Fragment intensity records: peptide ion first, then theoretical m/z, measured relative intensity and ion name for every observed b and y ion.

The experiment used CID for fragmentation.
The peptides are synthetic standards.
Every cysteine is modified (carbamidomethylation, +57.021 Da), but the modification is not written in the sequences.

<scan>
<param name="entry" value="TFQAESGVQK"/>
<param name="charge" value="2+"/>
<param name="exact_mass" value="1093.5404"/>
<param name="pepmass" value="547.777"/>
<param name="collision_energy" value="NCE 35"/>
<productMz>249.123 275.171 324.172 374.240 377.182 423.719 431.261 448.219 497.254 518.293 577.262 647.336 664.294 718.373 721.315 820.384 846.432 948.442 993.500</productMz>
<h>0.29 0.06 0.01 0.04 0.15 0.58 0.19 0.15 0.10 0.28 0.10 0.34 0.07 0.82 0.02 0.08 1.00 0.12 0.01</h>
<ann>"b2" "y2" "y6^2" "y3" "b3" "y8^2" "y4" "b4" "y9^2" "y5" "b5" "y6" "b6" "y7" "b7" "b8" "y8" "b9" "y9"</ann>
</scan>

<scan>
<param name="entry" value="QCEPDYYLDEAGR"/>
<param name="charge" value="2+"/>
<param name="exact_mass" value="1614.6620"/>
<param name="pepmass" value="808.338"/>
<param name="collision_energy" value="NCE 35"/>
<productMz>232.140 289.096 303.178 412.201 418.139 432.220 515.192 547.247 551.246 599.772 630.219 660.331 664.294 744.309 793.282 823.394 956.345 986.458 1069.430 1101.485 1184.456 1198.537 1313.499 1327.580 1384.536 1441.558 1487.611</productMz>
<h>0.03 0.06 0.11 0.01 0.13 0.28 0.01 0.50 0.01 0.77 0.03 0.73 0.06 0.05 0.05 0.99 0.04 0.46 0.03 0.08 0.04 1.00 0.02 0.21 0.02 0.01 0.01</h>
<ann>"y2" "b2" "y3" "y7^2" "b3" "y4" "b4" "y5" "y9^2" "y10^2" "b5" "y6" "y11^2" "y12^2" "b6" "y7" "b7" "y8" "b8" "y9" "b9" "y10" "b10" "y11" "b11" "b12" "y12"</ann>
</scan>

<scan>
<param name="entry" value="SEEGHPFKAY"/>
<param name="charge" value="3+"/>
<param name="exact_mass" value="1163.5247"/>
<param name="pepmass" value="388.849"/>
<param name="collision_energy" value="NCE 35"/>
<productMz>182.081 191.110 217.082 253.118 270.606 313.171 319.132 346.124 381.213 381.700 392.667 403.146 410.211 456.714 474.732 492.233 528.282 539.254 540.205 625.334 637.258 762.393 784.326 819.415 912.421</productMz>
<h>0.02 0.01 0.16 0.01 0.01 0.15 0.01 0.01 0.01 0.03 0.01 0.01 0.07 0.01 1.00 0.02 0.01 0.07 0.04 0.04 0.01 0.01 0.01 0.01 0.01</h>
<ann>"y1" "y3^2" "b2" "y2" "b5^2" "y5^2" "b6^2" "b3" "y3" "y6^2" "b7^2" "b4" "y7^2" "b8^2" "y8^2" "b9^2" "y4" "y9^2" "b5" "y5" "b6" "y6" "b7" "y7" "b8"</ann>
</scan>

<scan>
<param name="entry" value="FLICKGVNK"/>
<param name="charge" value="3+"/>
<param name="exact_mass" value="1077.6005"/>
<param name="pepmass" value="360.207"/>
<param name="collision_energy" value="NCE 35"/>
<productMz>131.081 147.113 180.616 209.126 261.156 261.160 273.174 331.688 353.189 360.199 360.224 374.244 409.731 409.733 417.246 466.273 466.755 534.274 545.341 662.369 705.371 719.391 818.455 818.459</productMz>
<h>0.01 0.01 0.01 0.01 0.15 0.15 0.01 0.01 0.05 0.01 0.01 0.01 1.00 1.00 0.02 0.23 0.23 0.01 0.01 0.01 0.01 0.01 0.01 0.01</h>
<ann>"y2^2" "y1" "y3^2" "y4^2" "y2" "b2" "y5^2" "b5^2" "y6^2" "b6^2" "y3" "b3" "y7^2" "b7^2" "y4" "y8^2" "b8^2" "b4" "y5" "b5" "y6" "b6" "y7" "b7"</ann>
</scan>

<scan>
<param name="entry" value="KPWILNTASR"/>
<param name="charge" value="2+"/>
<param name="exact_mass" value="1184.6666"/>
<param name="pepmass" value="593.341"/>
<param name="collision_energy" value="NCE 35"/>
<productMz>175.119 226.155 262.151 333.188 376.726 387.727 412.234 427.250 434.236 462.769 480.767 525.318 529.293 548.279 638.402 661.363 752.445 774.447 853.493 924.530 960.526 1011.562 1057.579</productMz>
<h>0.01 0.18 0.02 0.02 0.01 0.01 0.05 0.01 0.04 0.02 0.04 0.13 1.00 0.18 0.07 0.46 0.02 0.48 0.01 0.04 0.67 0.03 0.46</h>
<ann>"y1" "b2" "y2" "y3" "b6^2" "y7^2" "b3" "b7^2" "y4" "b8^2" "y8^2" "b4" "y9^2" "y5" "b5" "y6" "b6" "y7" "b7" "b8" "y8" "b9" "y9"</ann>
</scan>

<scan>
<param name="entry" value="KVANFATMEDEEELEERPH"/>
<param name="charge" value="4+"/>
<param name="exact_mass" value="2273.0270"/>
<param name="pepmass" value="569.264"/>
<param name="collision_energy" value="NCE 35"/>
<productMz>180.096 205.119 207.129 223.110 228.171 253.130 260.805 269.640 280.663 299.208 316.182 334.162 366.706 389.847 390.704 409.231 413.251 428.190 432.226 455.225 471.204 496.747 514.884 519.746 538.273 548.567 554.261 572.246 584.267 621.268 631.356 641.781 659.283 667.316 674.642 683.303 706.302 715.985 732.404 771.822 780.400 804.367 822.346 857.865 863.444 909.442 931.399 988.421 992.487 1011.460 1038.485 1059.986 1073.473 1107.514 1167.528 1236.557 1282.555 1411.597 1542.638</productMz>
<h>0.01 0.01 0.01 0.01 0.01 0.03 0.01 0.03 0.01 0.01 0.16 0.04 0.07 0.01 0.12 0.11 0.03 0.04 0.03 0.07 0.04 0.05 0.13 0.09 0.15 0.31 0.06 0.01 0.08 0.03 0.09 0.27 0.04 0.18 0.15 0.02 0.62 0.06 0.07 0.29 0.07 0.02 1.00 0.02 0.01 0.02 0.01 0.01 0.01 0.01 0.01 0.01 0.01 0.01 0.01 0.01 0.01 0.01 0.01</h>
<ann>"y4^3" "y3^2" "b4^2" "y5^3" "b2" "y2" "y6^3" "y4^2" "b5^2" "b3" "b6^2" "y5^2" "b7^2" "y9^3" "y6^2" "y3" "b4" "y10^3" "b8^2" "y7^2" "y11^3" "b9^2" "y12^3" "y8^2" "y4" "y13^3" "b10^2" "y14^3" "y9^2" "y15^3" "b6" "y10^2" "y16^3" "y5" "b17^3" "b12^2" "y11^2" "y18^3" "b7" "y12^2" "y6" "b14^2" "y13^2" "y14^2" "b8" "y7" "y15^2" "y16^2" "b9" "b17^2" "y8" "b18^2" "y18^2" "b10" "y9" "b11" "y10" "y11" "y12"</ann>
</scan>